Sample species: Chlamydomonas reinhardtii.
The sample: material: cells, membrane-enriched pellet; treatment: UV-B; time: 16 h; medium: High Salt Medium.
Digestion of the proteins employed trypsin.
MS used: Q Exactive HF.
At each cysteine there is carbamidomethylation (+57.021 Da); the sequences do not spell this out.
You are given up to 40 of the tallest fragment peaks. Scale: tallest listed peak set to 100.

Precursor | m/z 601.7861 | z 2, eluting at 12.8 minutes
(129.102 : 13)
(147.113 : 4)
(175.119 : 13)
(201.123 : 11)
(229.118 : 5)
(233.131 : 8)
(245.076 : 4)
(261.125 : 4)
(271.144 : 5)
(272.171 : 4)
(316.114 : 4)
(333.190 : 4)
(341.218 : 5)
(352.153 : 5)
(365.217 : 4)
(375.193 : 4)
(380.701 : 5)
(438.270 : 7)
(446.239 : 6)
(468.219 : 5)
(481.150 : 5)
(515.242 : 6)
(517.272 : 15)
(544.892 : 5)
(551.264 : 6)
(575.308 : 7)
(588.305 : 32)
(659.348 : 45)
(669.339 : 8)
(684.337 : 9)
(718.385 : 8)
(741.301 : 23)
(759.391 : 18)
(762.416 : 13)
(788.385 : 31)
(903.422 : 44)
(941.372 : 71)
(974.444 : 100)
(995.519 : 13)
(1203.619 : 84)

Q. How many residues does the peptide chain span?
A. Residue count: 12.

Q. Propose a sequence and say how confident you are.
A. EVADEAAAAAER (confidence 99%)

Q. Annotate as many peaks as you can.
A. y1 = 175.119, y3 = 375.193, y4 = 446.239, y5 = 517.272, y6 = 588.305, y7 = 659.348, y8 = 788.385, y9 = 903.422, y10 = 974.444, b2 = 229.118, a2 = 201.123, internal DE = 245.076, internal ADE = 316.114

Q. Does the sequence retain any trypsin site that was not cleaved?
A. It has none.

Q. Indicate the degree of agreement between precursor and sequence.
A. Since the calculated m/z is 601.7860, the error works out to +0.1 ppm.